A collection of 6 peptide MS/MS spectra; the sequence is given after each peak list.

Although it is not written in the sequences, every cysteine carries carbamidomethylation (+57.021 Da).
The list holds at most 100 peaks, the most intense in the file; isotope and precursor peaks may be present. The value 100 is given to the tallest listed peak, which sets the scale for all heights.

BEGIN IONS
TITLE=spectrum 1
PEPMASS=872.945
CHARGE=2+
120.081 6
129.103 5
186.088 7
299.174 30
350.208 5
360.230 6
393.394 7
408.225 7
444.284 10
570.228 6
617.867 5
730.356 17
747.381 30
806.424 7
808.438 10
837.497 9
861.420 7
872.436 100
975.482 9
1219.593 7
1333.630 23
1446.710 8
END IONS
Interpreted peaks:
747.381: y6
299.174: b3
1333.630: y11
730.356: y6-NH3
975.482: y8
1446.710: y12
1219.593: y10
861.420: y7
186.088: b2
408.225: y3
120.081: F immonium
129.103: y1-H2O
Top hit: NALLNMINNPQNNFK
Match confidence: 0.99
Other candidates: -

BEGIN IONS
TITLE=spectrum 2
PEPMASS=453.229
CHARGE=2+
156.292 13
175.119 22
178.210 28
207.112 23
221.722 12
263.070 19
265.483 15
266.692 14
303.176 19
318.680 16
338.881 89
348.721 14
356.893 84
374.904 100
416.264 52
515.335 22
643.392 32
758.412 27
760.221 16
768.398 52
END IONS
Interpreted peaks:
416.264: y3
643.392: y5
758.412: y6
515.335: y4
175.119: y1
263.070: b2
303.176: y2
Top hit: M[+15.9949]DQVLQR
Match confidence: 0.99
Other candidates: -

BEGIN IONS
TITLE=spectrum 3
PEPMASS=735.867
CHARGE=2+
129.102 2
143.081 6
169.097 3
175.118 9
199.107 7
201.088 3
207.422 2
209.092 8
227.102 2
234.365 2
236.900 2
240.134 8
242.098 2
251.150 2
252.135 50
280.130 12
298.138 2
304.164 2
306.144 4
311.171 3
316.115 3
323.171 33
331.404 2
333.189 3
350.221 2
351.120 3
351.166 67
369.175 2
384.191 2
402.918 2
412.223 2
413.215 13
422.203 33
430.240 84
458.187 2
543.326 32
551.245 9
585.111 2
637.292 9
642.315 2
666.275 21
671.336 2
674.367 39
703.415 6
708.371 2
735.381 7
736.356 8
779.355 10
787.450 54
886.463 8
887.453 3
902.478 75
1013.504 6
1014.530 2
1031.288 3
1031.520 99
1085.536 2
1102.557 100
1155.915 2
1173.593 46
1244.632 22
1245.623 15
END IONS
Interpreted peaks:
1102.557: y10
1031.520: y9
430.240: y4
902.478: y8
351.166: b4-H2O
787.450: y7
1173.593: y11
674.367: y6
422.203: b5-H2O
543.326: y5
1244.632: y12
666.275: b7-H2O
413.215: y4-NH3
280.130: b3-H2O
779.355: b8-H2O
551.245: b6-H2O
175.118: y1
209.092: b2-H2O
240.134: int. PAA
199.107: a2
1013.504: y9-H2O
143.081: int. AA
169.097: int. PA
311.171: int. PAAA
333.189: y3
316.115: int. AED
201.088: int. AE
1085.536: y10-NH3
298.138: b3
369.175: b4
227.102: b2
Top hit: EPAAAEDLMLPSAR
Match confidence: 0.99
Other candidates: -

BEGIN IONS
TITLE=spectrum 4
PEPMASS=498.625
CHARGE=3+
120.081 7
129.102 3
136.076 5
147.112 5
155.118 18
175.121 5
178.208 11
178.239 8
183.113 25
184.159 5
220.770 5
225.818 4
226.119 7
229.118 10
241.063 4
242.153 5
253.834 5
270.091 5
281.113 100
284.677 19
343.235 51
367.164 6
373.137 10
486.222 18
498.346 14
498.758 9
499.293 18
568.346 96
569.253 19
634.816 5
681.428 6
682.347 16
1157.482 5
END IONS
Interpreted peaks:
568.346: y5
343.235: y3
284.677: y5^2
486.222: b4
682.347: b6-H2O
373.137: int. NEE
226.119: int. PQ
681.428: y6
147.112: y1
129.102: y1-H2O
Top hit: INEEITIIPQPVK
Match confidence: 0.90
Other candidates: -

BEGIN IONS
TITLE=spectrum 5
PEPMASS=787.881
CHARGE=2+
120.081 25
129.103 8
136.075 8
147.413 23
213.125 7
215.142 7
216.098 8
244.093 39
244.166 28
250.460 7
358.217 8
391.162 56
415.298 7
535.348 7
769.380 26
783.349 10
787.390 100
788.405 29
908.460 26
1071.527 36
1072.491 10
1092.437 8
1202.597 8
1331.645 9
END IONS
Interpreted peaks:
391.162: b3
244.093: b2
1071.527: y9
244.166: y2
908.460: y8
120.081: F immonium
136.075: Y immonium
216.098: a2
129.103: y1-H2O
Top hit: NEFLYGSFEMLPK
Match confidence: 0.90
Other candidates: -

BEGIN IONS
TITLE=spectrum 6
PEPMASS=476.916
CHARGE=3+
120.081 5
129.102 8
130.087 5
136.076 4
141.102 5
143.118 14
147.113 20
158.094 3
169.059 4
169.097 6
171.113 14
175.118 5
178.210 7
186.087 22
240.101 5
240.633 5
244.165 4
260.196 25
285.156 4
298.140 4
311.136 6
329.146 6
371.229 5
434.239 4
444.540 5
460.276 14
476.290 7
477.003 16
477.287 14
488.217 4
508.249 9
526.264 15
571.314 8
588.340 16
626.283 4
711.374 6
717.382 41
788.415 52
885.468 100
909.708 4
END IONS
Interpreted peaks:
885.468: y8
788.415: y7
717.382: y6
260.196: y2
186.087: int. AN
147.113: y1
588.340: y5
526.264: b6-H2O
460.276: y4
171.113: b2
143.118: a2
571.314: y5-NH3
129.102: y1-H2O
169.097: int. PA
329.146: int. AEQ
311.136: int. AEQ-H2O
141.102: int. PA-CO
371.229: y3-H2O
130.087: y1-NH3
285.156: b3
298.140: int. PAE
158.094: int. AN-CO
Top hit: VANASTPAEQAELK
Match confidence: 0.99
Other candidates: -

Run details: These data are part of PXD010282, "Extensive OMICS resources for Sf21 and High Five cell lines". Organisms in this study: Spodoptera frugiperda and Trichoplusia ni. Protease for the digest: trypsin. Processing: isotope clusters collapsed and converted to charge 1; other peaks left as measured.